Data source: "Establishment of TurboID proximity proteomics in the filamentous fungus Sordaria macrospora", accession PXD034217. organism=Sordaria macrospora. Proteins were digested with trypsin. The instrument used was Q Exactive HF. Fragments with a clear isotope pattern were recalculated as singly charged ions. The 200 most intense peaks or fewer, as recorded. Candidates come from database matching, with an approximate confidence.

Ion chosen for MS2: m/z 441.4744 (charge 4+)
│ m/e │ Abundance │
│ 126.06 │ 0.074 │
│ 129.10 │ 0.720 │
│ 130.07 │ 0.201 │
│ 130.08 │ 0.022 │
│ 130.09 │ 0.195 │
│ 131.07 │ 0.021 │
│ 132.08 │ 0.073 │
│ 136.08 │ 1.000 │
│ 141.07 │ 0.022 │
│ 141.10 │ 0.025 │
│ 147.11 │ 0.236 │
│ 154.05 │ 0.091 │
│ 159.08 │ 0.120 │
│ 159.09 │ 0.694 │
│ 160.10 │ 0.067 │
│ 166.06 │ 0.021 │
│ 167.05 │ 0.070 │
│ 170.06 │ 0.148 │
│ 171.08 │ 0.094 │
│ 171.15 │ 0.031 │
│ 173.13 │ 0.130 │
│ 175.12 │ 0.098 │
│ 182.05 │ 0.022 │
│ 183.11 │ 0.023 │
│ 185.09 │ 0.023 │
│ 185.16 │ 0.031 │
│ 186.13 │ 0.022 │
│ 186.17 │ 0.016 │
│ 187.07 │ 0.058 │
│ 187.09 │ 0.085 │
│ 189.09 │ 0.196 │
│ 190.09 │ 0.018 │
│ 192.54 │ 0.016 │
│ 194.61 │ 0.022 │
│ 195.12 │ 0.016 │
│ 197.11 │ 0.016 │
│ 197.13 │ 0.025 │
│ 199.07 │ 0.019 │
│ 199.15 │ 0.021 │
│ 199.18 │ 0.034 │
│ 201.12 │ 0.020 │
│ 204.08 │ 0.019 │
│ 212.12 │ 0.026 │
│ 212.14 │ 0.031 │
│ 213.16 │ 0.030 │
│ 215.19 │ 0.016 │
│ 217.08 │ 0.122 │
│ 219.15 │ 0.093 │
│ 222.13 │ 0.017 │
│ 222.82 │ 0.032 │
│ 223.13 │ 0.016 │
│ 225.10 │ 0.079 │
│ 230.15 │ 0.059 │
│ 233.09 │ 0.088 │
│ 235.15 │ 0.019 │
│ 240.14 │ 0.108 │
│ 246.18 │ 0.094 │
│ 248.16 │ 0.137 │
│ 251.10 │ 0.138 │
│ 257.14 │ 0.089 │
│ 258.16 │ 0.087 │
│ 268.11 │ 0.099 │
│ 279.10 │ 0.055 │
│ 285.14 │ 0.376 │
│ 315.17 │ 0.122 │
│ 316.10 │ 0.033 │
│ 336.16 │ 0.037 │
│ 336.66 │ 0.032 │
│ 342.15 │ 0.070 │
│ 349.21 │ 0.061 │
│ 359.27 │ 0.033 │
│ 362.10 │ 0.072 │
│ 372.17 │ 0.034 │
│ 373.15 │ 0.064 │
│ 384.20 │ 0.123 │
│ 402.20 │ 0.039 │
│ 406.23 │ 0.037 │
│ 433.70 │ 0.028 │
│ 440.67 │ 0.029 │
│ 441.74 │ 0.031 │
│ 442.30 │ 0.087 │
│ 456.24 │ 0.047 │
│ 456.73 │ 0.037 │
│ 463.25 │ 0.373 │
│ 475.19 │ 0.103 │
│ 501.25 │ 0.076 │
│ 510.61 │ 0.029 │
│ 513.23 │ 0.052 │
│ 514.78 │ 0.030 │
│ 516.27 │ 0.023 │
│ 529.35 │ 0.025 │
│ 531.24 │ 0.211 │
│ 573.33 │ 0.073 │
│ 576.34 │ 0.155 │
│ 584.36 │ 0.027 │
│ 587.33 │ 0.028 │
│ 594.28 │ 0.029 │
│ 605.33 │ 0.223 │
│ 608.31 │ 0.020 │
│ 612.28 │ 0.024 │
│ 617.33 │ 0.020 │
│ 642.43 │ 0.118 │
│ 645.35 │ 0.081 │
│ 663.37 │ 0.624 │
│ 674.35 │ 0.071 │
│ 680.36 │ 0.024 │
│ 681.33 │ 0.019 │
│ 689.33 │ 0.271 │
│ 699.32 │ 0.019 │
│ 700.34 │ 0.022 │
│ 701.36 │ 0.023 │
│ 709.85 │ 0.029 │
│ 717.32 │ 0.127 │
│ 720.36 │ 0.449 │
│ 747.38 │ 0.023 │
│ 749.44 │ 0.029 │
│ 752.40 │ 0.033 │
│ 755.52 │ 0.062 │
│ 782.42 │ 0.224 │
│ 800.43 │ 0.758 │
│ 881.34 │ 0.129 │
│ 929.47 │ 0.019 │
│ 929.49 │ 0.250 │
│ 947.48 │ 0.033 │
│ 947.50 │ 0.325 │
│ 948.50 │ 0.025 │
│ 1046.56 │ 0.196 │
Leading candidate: SEKGEWVFHSIGGTTK (99%)
Molecular formula: C79H119N21O25
Theoretical neutral mass: 1761.8686 Da
Mass error: -0.1 ppm
Cleavages seen: 14 of 15
Source protein: Biotin carboxylase (SMACR_09567, A0A8S8ZG96)
Location: 1480-1495
Organism: Sordaria macrospora
Measured neutral mass: 1761.868 Da
Order not shown by the fragments: S1-E2
Ion assignments:
y8	800.43
y1-H2O	129.10
imm W	159.09
y7	663.37
internal FH	285.14
y5	463.25
y9	947.50
a6	689.33
y9-H2O	929.49
y1	147.11
y8-H2O	782.42
b5	531.24
a2	189.09
y10	1046.56
y1-NH3	130.09
y6	576.34
y2	248.16
internal SI-CO	173.13
b6	717.32
b2	217.08
internal EKG	315.17
internal GT	159.08
internal FH-CO	257.14
y7-H2O	645.35
internal HS	225.10
internal KGEW	501.25
imm W isotope	160.10
internal GEW	373.15
y3	349.21
y2-H2O	230.15
internal GE	187.07
b5-H2O	513.23
b4	402.20
y4	406.23
internal FHS	372.17
y10-H2O++	514.78
b10++	594.28
y13++	709.85
y9 isotope	948.50
internal SI-H2O	183.11
y14+++	516.27
internal KG	186.13
internal GT-H2O	141.07
y4-H2O++	194.61
y11-NH3++	608.31
internal SI	201.12
b2-H2O	199.07
b6-H2O	699.32
a2 isotope	190.09
internal HS-CO	197.11
y5-H2O++	223.13